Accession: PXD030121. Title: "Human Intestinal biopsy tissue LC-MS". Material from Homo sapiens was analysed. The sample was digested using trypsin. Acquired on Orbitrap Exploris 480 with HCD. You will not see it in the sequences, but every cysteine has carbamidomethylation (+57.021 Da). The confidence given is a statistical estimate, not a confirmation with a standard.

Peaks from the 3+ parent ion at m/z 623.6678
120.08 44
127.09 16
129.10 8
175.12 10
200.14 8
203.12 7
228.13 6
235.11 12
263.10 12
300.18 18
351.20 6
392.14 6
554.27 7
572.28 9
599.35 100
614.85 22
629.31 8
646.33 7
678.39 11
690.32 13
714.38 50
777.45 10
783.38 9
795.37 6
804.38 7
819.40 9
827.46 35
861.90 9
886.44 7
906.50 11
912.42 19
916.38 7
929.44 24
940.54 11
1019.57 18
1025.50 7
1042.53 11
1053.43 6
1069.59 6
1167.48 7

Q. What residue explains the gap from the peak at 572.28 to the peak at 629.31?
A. With a residue mass of 57.02, glycine (G) matches the gap of 57.03.

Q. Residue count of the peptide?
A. A total of 16 residues.

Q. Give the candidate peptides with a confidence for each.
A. GHYTIGK[Carbamyl]EIIDPVLDR [0.90]

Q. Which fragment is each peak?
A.
m/z 599.35: y5
m/z 714.38: y6
m/z 827.46: y7
m/z 929.44: b8
m/z 912.42: b8-NH3
m/z 300.18: y5^2
m/z 1042.53: b9
m/z 940.54: y8
m/z 175.12: y1
m/z 572.28: b5
m/z 783.38: b7-NH3
m/z 629.31: b6
m/z 554.27: b5-H2O
m/z 1025.50: b9-NH3
m/z 1069.59: y9

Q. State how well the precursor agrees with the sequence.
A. +1.3 ppm, based on a calculated m/z of 623.6670.